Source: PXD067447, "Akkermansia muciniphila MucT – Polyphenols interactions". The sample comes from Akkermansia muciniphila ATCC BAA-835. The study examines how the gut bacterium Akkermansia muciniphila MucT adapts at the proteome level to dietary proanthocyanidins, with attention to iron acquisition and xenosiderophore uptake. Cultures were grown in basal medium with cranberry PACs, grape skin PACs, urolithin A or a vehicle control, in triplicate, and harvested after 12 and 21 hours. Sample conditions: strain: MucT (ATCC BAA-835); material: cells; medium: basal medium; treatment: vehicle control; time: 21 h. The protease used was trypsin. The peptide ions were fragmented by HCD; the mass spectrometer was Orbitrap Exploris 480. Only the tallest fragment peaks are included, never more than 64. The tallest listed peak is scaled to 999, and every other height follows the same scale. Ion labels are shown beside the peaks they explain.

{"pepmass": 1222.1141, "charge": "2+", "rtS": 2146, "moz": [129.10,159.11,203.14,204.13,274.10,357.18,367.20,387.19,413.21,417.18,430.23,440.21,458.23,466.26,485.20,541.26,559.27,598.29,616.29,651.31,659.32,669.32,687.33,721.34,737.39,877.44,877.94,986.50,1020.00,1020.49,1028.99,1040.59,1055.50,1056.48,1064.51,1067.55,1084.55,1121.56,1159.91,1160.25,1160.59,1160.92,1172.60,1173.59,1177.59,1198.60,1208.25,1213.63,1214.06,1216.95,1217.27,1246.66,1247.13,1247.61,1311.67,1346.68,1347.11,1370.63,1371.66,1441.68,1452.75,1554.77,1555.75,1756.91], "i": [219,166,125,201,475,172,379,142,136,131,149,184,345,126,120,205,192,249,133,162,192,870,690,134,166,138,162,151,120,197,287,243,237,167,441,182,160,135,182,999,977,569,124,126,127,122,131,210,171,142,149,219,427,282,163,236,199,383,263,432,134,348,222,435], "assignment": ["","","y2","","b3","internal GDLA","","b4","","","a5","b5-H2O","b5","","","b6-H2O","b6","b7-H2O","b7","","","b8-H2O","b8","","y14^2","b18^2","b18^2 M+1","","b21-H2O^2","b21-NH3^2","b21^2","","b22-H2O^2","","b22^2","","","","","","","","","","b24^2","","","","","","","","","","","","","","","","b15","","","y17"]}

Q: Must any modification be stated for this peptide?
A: No, none to report.

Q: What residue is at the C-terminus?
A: Alanine (A).

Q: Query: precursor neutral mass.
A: That works out to 2442.214 Da: (m/z − 1.00728) × 2.

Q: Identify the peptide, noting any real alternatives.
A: TGDLATGAPGEIRVNTAEMGDAIIA
Posterior probability: 99%

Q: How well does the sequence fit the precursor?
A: Error in ppm: +3.1 (calculated m/z 1222.1103).